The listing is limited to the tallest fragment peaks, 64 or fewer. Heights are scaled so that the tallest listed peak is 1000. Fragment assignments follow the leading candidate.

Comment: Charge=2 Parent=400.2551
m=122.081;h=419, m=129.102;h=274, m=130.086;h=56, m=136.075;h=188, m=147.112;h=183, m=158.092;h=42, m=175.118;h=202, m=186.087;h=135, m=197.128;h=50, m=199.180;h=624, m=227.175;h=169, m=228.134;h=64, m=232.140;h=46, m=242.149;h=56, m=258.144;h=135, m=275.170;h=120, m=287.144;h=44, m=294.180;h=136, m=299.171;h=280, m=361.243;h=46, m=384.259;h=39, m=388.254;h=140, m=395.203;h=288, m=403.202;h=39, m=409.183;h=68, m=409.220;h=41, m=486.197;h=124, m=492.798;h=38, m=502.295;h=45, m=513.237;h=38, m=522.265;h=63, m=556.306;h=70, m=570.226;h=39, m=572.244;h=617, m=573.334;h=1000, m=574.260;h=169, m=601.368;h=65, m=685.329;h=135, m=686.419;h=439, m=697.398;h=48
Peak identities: 573.334 y5; 199.180 a2; 686.419 y6; 299.171 internal IAN; 129.102 y1-H2O; 147.112 y1; 227.175 b2; 388.254 y3; 186.087 internal AN; 258.144 y2-NH3; 275.170 y2; 556.306 y5-NH3; 228.134 internal NL; 242.149 internal LQ; 130.086 y1-NH3; 502.295 y4; 158.092 internal AN-CO
Ranked matches:
* LIANLQK (prob. 70%)
* IIANLQK (prob. 25%)
The sequence fits with Ile and with Leu.
Neutral mass: 798.496 Da

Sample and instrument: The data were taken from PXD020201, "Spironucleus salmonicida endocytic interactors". Derived from Spironucleus salmonicida. Experimental condition: extract: native anti-HA co-immunoprecipitation eluate. Enzymatic digestion was performed using trypsin. Recorded on Orbitrap Fusion Lumos.